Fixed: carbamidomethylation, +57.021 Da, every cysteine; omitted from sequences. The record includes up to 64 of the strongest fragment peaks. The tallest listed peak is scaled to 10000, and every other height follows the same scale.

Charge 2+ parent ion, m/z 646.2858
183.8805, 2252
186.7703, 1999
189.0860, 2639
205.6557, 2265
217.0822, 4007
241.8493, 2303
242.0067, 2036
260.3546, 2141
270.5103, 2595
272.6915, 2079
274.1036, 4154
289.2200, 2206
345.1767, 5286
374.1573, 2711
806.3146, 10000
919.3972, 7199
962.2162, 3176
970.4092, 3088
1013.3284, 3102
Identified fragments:
806.3146 y8
919.3972 y9
217.0822 b2
274.1036 b3
189.0860 a2
ID: SEGVLGAKGDDDE
P(correct): 0.90
Modifications: none; Elemental formula: C51H82N14O25; Calculated mass: 1290.5576 Da; Mass error: -0.4 ppm; Intensity explained: 43%; Bond coverage: 4 of 12; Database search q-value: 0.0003; Species: Chaetomium thermophilum; Measured neutral mass: 1290.557 Da

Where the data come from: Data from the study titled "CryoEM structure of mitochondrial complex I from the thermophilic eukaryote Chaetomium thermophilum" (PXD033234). Species: Thermochaetoides thermophila. The sample: material: purified mitochondrial complex I. Proteolysis: trypsin. The measurements used Orbitrap Fusion Lumos as the mass spectrometer and HCD for fragmentation.